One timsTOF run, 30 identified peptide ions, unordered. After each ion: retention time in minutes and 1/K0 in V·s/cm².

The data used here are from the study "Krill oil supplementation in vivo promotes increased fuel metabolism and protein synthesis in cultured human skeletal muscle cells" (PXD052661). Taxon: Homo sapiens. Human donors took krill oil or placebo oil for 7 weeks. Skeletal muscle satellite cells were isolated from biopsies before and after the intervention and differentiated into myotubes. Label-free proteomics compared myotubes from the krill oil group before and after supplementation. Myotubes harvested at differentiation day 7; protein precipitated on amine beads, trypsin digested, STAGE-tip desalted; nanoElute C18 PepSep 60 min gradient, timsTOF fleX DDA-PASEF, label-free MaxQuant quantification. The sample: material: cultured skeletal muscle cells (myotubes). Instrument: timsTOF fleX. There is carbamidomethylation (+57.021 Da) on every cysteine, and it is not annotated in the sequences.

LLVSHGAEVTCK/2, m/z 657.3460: 11.9 min, 1/K0 0.919
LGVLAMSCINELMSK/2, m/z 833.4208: 47.3 min, 1/K0 0.996
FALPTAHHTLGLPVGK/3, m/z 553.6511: 27.7 min, 1/K0 0.868
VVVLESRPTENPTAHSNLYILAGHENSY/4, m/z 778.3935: 30.2 min, 1/K0 0.929
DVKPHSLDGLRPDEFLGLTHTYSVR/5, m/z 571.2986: 36.2 min, 1/K0 0.862
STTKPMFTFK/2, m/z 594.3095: 18.6 min, 1/K0 0.859
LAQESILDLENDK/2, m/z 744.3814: 30.0 min, 1/K0 0.924
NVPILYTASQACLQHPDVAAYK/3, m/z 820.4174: 33.0 min, 1/K0 0.943
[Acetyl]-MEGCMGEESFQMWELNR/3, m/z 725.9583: 51.7 min, 1/K0 0.861
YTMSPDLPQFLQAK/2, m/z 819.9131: 40.3 min, 1/K0 0.965
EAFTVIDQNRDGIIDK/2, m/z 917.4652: 26.5 min, 1/K0 1.046
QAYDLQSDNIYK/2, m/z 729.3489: 21.1 min, 1/K0 0.923
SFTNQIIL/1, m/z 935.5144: 39.9 min, 1/K0 1.273
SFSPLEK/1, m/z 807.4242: 15.8 min, 1/K0 1.193
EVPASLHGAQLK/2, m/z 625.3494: 14.5 min, 1/K0 0.884
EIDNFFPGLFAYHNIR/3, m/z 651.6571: 47.0 min, 1/K0 0.855
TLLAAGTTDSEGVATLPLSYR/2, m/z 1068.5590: 40.3 min, 1/K0 1.125
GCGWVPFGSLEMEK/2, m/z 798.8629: 40.8 min, 1/K0 0.949
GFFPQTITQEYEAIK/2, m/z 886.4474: 41.2 min, 1/K0 1.042
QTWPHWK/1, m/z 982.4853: 16.0 min, 1/K0 1.270
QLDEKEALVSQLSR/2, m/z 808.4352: 23.3 min, 1/K0 0.972
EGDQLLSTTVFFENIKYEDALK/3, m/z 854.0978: 49.9 min, 1/K0 0.900
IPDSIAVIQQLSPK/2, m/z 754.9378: 40.3 min, 1/K0 0.948
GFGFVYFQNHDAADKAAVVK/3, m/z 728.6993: 28.9 min, 1/K0 0.908
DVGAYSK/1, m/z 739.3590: 7.5 min, 1/K0 1.125
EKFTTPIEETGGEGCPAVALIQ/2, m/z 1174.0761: 38.9 min, 1/K0 1.149
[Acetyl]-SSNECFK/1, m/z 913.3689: 11.0 min, 1/K0 1.251
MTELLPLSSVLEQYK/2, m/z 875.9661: 51.7 min, 1/K0 1.022
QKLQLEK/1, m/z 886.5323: 8.0 min, 1/K0 1.225
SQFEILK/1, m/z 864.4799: 22.7 min, 1/K0 1.234